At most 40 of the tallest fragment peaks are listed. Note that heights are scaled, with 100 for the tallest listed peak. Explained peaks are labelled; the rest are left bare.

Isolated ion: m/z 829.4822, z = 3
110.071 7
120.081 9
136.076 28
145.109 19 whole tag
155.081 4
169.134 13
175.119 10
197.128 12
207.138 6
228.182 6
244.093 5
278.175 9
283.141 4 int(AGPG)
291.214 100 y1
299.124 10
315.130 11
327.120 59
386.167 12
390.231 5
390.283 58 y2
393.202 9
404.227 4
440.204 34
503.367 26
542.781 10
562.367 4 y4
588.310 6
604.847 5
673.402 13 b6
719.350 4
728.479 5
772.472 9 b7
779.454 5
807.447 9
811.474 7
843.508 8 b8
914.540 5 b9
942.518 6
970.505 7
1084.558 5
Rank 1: (+144.10)-LTGTVGVAAVTAGPGLTNTVTAVK(+144.10)
Est. probability: 0.90
Mods: an iTRAQ 4-plex tag on the N-terminus and an iTRAQ 4-plex tag on K24
Calculated monoisotopic mass: 2485.4359 Da
Cleavages seen: 7 of 23
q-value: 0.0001
Source protein: 2-hydroxyacyl-CoA lyase 2 (Ilvbl, Q8BU33)
Position in protein: 111-134
Species: Mus musculus
Measured neutral mass: 2485.425 Da

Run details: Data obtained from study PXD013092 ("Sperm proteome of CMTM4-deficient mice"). The biological material was derived from Mus musculus. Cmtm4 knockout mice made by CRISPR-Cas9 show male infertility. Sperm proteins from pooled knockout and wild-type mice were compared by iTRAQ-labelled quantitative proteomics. Experimental condition: material: sperm; itraq mix: Cmtm4 knockout and wild type. Digestion was done with trypsin. The spectra were recorded on Q Exactive.